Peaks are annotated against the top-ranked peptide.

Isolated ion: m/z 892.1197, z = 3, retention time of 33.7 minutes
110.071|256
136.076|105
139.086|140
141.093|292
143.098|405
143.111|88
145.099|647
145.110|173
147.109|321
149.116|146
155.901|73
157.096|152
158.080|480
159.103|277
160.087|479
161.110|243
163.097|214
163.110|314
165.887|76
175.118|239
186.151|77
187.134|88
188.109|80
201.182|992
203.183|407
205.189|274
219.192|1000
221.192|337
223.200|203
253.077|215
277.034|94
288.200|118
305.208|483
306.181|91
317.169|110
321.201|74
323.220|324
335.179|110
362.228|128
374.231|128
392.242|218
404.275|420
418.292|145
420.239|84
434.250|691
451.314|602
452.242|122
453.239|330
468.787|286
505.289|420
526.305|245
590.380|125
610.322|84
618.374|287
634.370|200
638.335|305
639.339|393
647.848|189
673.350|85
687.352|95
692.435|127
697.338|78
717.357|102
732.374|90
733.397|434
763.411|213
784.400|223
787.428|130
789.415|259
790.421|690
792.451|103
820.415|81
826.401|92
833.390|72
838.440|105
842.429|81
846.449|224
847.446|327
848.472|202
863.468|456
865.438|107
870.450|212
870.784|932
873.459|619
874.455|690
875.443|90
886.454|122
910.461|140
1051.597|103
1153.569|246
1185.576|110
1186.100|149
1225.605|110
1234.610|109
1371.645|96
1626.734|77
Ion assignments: y_1 +K(itraq8) = 451.314; y_4 2+ +SLR = 404.275; y_5 2+ +E = 468.787; y_6 +D = 1051.597; y_6 2+ = 526.305; y_8 2+ +QD = 647.848; y_11 2+ +NQD = 826.401; b_1 +(itraq8)-S = 392.242; b_3 +LE = 634.370; b_4 +E = 763.411; b_5 +M(ox) = 910.461; y_8-NH3 2+ = 639.339; y_12-NH3 2+ = 874.455; b_5-CH4SO = 846.449; parent-CH4SO 3+ = 870.784; parent-NH3 3+ = 886.454
Peptide: (itraq8)-SLEEM(ox)INQDQDDESLRK(itraq8)
Conf.: almost certain
Chemical formula: C96[13C]14H184N30[15N]2O42S; Share of listed intensity explained: 21%; Bond coverage: 10 of 16; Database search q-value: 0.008; Organism: Penaeus vannamei; Residues whose order the peaks leave open: L2-E3, N7-D9, Q10-D11, S14-R16

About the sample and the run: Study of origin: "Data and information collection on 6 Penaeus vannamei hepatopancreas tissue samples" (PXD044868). The sample was prepared from Penaeus vannamei. Proteolysis: trypsin. Instrument of acquisition: Q Exactive HF.